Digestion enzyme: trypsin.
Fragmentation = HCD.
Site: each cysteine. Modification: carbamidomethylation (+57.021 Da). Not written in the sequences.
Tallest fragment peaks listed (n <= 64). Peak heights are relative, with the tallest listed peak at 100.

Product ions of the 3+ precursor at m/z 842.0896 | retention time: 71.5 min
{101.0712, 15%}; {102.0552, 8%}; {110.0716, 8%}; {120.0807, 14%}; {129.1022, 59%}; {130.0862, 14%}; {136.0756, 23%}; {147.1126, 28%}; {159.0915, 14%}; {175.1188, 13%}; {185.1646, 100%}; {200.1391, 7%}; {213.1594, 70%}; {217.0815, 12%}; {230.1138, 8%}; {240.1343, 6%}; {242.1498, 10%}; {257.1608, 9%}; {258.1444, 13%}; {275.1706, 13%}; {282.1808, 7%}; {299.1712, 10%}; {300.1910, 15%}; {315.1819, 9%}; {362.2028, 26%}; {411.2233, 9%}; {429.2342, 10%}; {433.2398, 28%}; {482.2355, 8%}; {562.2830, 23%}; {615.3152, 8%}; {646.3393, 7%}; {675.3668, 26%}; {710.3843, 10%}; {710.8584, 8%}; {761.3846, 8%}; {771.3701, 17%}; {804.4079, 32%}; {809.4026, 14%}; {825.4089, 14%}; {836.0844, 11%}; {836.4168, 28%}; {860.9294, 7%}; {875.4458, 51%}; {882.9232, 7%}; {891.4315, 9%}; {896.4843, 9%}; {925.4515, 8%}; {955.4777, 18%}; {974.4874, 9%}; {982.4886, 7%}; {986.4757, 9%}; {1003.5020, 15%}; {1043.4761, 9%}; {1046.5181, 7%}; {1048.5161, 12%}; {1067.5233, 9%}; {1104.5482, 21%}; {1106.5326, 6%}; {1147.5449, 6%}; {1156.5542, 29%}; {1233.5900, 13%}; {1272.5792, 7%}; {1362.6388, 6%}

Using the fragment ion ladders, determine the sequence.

For the precursor at m/z 842.0896 in charge state 3+, the neutral mass is 2523.247 Da.

Beginning at water plus a proton (19.018), read the y ions from the C-terminus:
y1 147.1126: +128.0948 = K
y2 275.1706: +128.0580 = Q
y3 362.2028: +87.0322 = S
y4 433.2398: +71.0370 = A
y5 562.2830: +129.0432 = E
y6 675.3668: +113.0838 = L/I
y7 804.4079: +129.0411 = E
y8 875.4458: +71.0379 = A
y9 1003.5020: +128.0562 = Q
y10 1104.5482: +101.0462 = T
y11 1233.5900: +129.0418 = E
y12 1362.6388: +129.0488 = E
Final y -> MH+: 1161.62 = an open gap

b series (read from the N-terminus; start 1.007, a proton):
b2 213.1594: +212.1521 = maybe L/I + V; order not shown
b3 300.1910: +87.0316 = S
b4 429.2342: +129.0432 = E
b5 615.3152: +186.0810 = W

Joining the ladders at b 615.3152 and y 1362.6388: 547.31 = an open gap

The steps fix <gap 212.1521>SEW<gap 547.31>EETQAELEASQK, where a mass stands for residues that they leave open. L is written for L/I.

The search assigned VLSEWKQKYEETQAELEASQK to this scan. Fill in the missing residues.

Gap 212.1521 -> VL (212.152)
Gap 547.31 -> KQKY (547.312)
Peptide mass: 2523.249 Da (calculated).

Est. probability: 0.99
Peak annotations: imm. Q = 101.0712; imm. E = 102.0552; y1-18 = 129.1022; y1-17 = 130.0862; imm. Y = 136.0756; y1 = 147.1126; imm. W = 159.0915; a2 = 185.1646; b2 = 213.1594; internal-SE = 217.0815; internal-TQ = 230.1138; y2-18 = 257.1608; y2-17 = 258.1444; y2 = 275.1706; b3-18 = 282.1808; b3 = 300.1910; internal-WK = 315.1819; y3 = 362.2028; b4-18 = 411.2233; b4 = 429.2342; y4 = 433.2398; y5 = 562.2830; b5 = 615.3152; b10^2+ = 646.3393; y6 = 675.3668; b11^2+ = 710.8584; b12^2+ = 761.3846; y19^3+ = 771.3701; y7 = 804.4079; b13^2+ = 825.4089; precursor-18^3+ = 836.0844; precursor-17^3+ = 836.4168; b14^2+ = 860.9294; y8 = 875.4458; y15-17^2+ = 882.9232; y15^2+ = 891.4315; b15^2+ = 925.4515; y16^2+ = 955.4777; y9-17 = 986.4757; y9 = 1003.5020; b17^2+ = 1046.5181; y17^2+ = 1048.5161; y10 = 1104.5482; y19-18^2+ = 1147.5449; y19^2+ = 1156.5542; y11 = 1233.5900; y12 = 1362.6388